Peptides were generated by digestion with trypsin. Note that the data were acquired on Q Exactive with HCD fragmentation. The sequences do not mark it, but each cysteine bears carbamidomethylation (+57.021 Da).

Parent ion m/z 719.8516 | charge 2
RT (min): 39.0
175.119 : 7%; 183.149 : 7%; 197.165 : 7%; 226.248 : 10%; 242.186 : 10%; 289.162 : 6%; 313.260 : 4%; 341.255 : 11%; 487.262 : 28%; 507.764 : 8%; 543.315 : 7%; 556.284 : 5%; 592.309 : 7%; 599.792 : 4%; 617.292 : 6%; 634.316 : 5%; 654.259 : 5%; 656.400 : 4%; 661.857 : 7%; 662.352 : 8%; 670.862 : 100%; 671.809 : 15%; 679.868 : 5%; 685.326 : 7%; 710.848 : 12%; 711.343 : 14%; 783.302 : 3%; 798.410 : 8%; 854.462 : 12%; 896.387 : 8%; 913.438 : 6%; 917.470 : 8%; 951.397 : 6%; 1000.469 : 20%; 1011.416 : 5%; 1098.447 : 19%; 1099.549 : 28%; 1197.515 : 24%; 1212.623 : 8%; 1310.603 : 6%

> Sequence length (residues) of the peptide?
Its length is 12 residues.

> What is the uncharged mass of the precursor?
The calculation (m/z − 1.00728) × 2 returns 1437.689 Da.

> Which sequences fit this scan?
KIVSDLES[+79.9663]PTNR
How sure: 99%

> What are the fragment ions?
m/z 670.862: precursor-H3PO4(2+)
m/z 487.262: y4
m/z 1197.515: y10
m/z 1000.469: y9-H3PO4
m/z 1098.447: y9
m/z 711.343: precursor-NH3(2+)
m/z 854.462: b8-H3PO4
m/z 710.848: precursor-H2O(2+)
m/z 341.255: b3
m/z 242.186: b2
m/z 1212.623: y11-H3PO4
m/z 798.410: y7-H3PO4
m/z 896.387: y7
m/z 175.119: y1
m/z 685.326: y6-H3PO4
m/z 543.315: b5
m/z 1310.603: y11
m/z 913.438: y8-H3PO4
m/z 289.162: y2
m/z 1011.416: y8
m/z 654.259: y5
m/z 556.284: y5-H3PO4
m/z 313.260: a3
m/z 656.400: b6
m/z 783.302: y6

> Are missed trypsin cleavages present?
After K1; 1 in total.